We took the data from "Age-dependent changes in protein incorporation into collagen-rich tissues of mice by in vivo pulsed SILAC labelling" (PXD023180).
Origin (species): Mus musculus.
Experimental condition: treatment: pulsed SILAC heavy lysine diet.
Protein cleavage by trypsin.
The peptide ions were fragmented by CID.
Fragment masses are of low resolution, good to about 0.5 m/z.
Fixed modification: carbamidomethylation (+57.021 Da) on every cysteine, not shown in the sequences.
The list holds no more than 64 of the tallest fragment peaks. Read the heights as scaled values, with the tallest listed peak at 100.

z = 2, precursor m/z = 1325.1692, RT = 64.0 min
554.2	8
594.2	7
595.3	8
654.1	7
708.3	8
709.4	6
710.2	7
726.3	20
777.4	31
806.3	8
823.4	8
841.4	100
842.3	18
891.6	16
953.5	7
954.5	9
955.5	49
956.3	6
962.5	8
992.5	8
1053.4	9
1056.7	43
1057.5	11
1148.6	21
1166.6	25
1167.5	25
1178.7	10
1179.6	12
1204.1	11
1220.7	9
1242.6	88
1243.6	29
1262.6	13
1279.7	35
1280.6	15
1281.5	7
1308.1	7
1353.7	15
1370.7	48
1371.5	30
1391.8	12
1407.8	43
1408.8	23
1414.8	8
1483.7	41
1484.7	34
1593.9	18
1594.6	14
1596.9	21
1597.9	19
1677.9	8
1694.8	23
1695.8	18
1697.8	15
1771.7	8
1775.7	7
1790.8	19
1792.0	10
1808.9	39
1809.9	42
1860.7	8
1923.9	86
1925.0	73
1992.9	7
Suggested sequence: IEQQLNPETLLQWTNPSTM(ox)ANAK(+6) (confidence 0.80); else IEQQLNPETLLQWTNP(ox)STMANAK(+6) (confidence 0.20)
Protein match: Serpin B5 (Serpinb5, P70124); Position in protein: 246-268
Explained peaks (best match):
- 594.2: b5-H2O
- 595.3: b5-NH3
- 708.3: b6-H2O
- 726.3: b6
- 841.4: y8
- 842.3: y8 M+1
- 955.5: y9
- 956.3: y9 M+1
- 962.5: y17++
- 1053.4: b9
- 1056.7: y10
- 1148.6: b10-H2O
- 1166.6: b10
- 1204.1: y21++
- 1242.6: y11
- 1243.6: y11 M+1
- 1262.6: b11-NH3
- 1279.7: b11
- 1280.6: b11 M+1
- 1353.7: y12-NH3
- 1370.7: y12
- 1371.5: y12 M+1
- 1407.8: b12
- 1408.8: b12 M+1
- 1483.7: y13
- 1484.7: y13 M+1
- 1593.9: b13
- 1596.9: y14
- 1597.9: y14 M+1
- 1677.9: b14-NH3
- 1694.8: b14
- 1695.8: b14 M+1
- 1697.8: y15
- 1790.8: b15-H2O
- 1792.0: b15-H2O M+1
- 1808.9: b15
- 1809.9: b15 M+1
- 1923.9: y17
- 1925.0: y17 M+1
- 1992.9: b17